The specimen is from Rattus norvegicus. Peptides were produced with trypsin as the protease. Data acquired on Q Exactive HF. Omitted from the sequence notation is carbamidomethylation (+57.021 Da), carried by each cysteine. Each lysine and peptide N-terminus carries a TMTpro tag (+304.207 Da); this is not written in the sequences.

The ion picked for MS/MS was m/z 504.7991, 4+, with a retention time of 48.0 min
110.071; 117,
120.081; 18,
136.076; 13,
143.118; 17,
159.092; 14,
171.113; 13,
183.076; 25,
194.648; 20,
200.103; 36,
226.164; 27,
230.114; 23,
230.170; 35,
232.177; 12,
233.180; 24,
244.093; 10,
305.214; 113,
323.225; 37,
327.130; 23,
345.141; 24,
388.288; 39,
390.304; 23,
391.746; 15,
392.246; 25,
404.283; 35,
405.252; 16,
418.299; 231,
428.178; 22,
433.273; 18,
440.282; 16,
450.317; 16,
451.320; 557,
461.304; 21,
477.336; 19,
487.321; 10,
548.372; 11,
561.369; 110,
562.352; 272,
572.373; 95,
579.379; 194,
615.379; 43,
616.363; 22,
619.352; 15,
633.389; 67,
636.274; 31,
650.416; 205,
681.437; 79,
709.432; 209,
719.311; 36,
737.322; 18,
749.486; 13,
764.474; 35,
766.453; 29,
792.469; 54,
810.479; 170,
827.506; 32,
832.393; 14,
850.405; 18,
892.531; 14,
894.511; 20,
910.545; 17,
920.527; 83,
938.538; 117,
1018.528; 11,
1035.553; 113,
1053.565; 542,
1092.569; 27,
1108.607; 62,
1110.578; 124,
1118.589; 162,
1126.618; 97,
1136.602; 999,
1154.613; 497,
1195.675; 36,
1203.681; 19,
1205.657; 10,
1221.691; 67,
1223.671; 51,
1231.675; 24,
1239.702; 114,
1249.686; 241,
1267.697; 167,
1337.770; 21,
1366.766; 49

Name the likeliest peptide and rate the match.
LPGHTQDTLVAQK
Confidence: near certain

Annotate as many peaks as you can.
451.32 [y1] | 226.16 [y1++] | 579.38 [y2] | 650.42 [y3] | 749.49 [y4] | 418.30 [b1] | 572.37 [b3] | 709.43 [b4] | 810.48 [b5] | 938.54 [b6] | 1053.57 [b7] | 1154.61 [b8] | 1267.70 [b9] | 1366.77 [b10] | 561.37 [y2-H2O] | 562.35 [y2-NH3] | 633.39 [y3-NH3] | 792.47 [b5-H2O] | 920.53 [b6-H2O] | 1035.55 [b7-H2O] | 1136.60 [b8-H2O] | 1249.69 [b9-H2O] | 390.30 [a1] | 681.44 [a4] | 910.55 [a6] | 1126.62 [a8] | 1239.70 [a9] | 143.12 [internal VA-CO] | 171.11 [internal VA] | 200.10 [internal AQ] | 230.11 [internal TQ] | 244.09 [internal QD] | 327.13 [internal TQD-H2O] | 345.14 [internal TQD] | 636.27 [internal PGHTQD] | 110.07 [immonium H] | 305.21 [whole tag]

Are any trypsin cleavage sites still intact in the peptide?
None present.

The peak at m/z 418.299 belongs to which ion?
mz=418.299; ion=b1; description=the first residue (L), charge 1+